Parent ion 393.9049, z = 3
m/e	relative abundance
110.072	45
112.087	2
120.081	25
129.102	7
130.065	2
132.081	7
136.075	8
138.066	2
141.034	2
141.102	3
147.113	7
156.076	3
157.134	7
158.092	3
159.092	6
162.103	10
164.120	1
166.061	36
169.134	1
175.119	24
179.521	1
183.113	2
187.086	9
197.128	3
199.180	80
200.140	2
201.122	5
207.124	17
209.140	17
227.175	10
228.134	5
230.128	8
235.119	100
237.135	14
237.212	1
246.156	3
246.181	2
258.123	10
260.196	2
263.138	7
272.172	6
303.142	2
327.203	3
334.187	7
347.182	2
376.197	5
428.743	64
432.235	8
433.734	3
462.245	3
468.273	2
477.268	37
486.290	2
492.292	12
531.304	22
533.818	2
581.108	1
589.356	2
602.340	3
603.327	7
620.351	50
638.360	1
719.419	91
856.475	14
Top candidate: LIPHVQVFAR
Conf.: 0.99
PTMs: none
Molecular formula: C56H90N16O12
Calculated mass: 1178.6924 Da
Matched intensity: 76%
Bond coverage: 7 of 9
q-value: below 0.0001
Protein's organism: Homo sapiens
Residues whose order the peaks leave open: V7-F8
Interpreted peaks: {"y1 +R": 175.119, "y2 +A": 246.156, "y4 +VF": 492.292, "y5 +Q": 620.351, "y6 +V": 719.419, "y7 +H": 856.475, "y7++": 428.743, "y8++ +P": 477.268, "b2 +LI": 227.175, "y1-NH3": 158.092, "y3-NH3": 376.197, "y5-NH3": 603.327, "a2": 199.180, "int(VQ-CO)": 200.140, "int(PH-CO)": 207.124, "int(HV-CO)": 209.140, "int(VQ)": 228.134, "int(PH)": 235.119, "int(HV)": 237.135, "int(VQV)": 327.203, "int(PHV)": 334.187, "int(PHVQ)": 462.245, "H immonium": 110.072, "R-NH3 immonium": 112.087, "F immonium": 120.081}

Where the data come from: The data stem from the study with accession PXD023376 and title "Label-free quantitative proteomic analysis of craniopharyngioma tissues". The biological material was derived from Homo sapiens. Experimental condition: material: tumor tissue; clinical group: papillary craniopharyngioma. The protein sample was treated with trypsin for digestion. Instrument and fragmentation method: Q Exactive Plus, HCD.